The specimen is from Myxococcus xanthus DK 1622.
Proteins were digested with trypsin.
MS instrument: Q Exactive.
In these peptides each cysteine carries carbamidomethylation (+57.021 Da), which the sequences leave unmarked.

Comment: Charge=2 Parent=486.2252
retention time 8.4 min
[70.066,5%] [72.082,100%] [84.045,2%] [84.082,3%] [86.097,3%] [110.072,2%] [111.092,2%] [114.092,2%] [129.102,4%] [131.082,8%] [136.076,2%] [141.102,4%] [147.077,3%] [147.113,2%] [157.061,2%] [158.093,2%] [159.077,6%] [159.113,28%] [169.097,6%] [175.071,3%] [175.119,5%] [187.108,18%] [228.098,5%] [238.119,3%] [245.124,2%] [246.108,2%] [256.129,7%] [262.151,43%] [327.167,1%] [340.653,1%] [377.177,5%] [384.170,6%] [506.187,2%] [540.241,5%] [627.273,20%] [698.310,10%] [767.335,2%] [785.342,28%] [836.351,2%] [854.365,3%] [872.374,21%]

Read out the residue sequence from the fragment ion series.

A precursor at m/z 486.2252 with charge 2+ means a neutral mass of 970.436 Da.

Here is the y series, read from the C-terminus and starting from water plus a proton (19.018):
y1 175.119: +156.101 = R
y2 262.151: +87.032 = S
y3 377.177: +115.026 = D
y4 540.241: +163.064 = Y
y5 627.273: +87.032 = S
y6 698.310: +71.037 = A
y7 785.342: +87.032 = S
y8 872.374: +87.032 = S
How far from the last y ion to MH+? 99.07 = V

VSSASYDSR is the matched peptide, and its calculated mass is 970.436 Da.

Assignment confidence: 99%
Peak annotations: 72.082: immonium V | 262.151: y2 | 785.342: y7 | 159.113: a2 | 872.374: y8 | 627.273: y5 | 187.108: b2 | 698.310: y6 | 131.082: internal SA-28 | 256.129: b3-18 | 159.077: internal SA | 384.170: y7-18^2 | 169.097: b2-18 | 540.241: y4 | 175.119: y1 | 228.098: internal SSA-18 | 377.177: y3 | 175.071: internal SS | 147.077: internal SS-28 | 854.365: y8-18 | 157.061: internal SS-18 | 246.108: internal SSA | 136.076: immonium Y | 245.124: y2-17 | 767.335: y7-18 | 158.093: y1-17 | 327.167: b4-18 | 340.653: y6-18^2